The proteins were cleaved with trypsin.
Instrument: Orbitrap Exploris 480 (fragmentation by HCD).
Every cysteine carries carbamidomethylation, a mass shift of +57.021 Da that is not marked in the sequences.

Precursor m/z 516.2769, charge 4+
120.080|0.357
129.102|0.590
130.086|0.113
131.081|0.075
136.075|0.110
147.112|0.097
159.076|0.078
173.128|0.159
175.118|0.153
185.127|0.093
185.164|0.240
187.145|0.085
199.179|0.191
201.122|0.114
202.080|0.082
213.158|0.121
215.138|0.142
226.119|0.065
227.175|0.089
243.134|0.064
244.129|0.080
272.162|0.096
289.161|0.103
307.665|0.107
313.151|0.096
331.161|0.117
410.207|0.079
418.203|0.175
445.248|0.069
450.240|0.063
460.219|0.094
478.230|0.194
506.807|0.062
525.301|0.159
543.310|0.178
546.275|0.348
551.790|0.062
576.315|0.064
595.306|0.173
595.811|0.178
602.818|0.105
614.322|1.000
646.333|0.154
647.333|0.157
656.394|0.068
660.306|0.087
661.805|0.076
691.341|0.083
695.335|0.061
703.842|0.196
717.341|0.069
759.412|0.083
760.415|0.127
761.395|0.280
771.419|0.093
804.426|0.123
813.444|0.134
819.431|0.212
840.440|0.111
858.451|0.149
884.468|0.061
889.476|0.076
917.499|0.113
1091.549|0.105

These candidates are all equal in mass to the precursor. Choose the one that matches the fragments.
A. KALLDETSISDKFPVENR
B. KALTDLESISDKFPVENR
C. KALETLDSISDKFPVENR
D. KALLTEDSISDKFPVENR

C.

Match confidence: very strong, 99%
Fragment assignments:
m/z 120.080: immonium F
m/z 173.128: int. SI-CO
m/z 175.118: y1
m/z 185.127: int. AL
m/z 187.145: int. TL-CO
m/z 201.122: int. SI
m/z 215.138: int. TL
m/z 243.134: int. LE
m/z 244.129: int. DK
m/z 272.162: b5 2+
m/z 289.161: y2
m/z 307.665: y5 2+
m/z 313.151: int. SDK-H2O
m/z 331.161: int. SDK
m/z 418.203: y3
m/z 445.248: y7 2+
m/z 478.230: int. SDKF
m/z 525.301: b5-H2O
m/z 543.310: b5
m/z 546.275: y9 2+
m/z 602.818: y10 2+
m/z 614.322: y5
m/z 646.333: y11 2+
m/z 656.394: b6
m/z 695.335: y12-NH3 2+
m/z 703.842: y12 2+
m/z 761.395: y6
m/z 771.419: b7
m/z 840.440: b8-H2O
m/z 858.451: b8
m/z 889.476: y7
m/z 1091.549: y9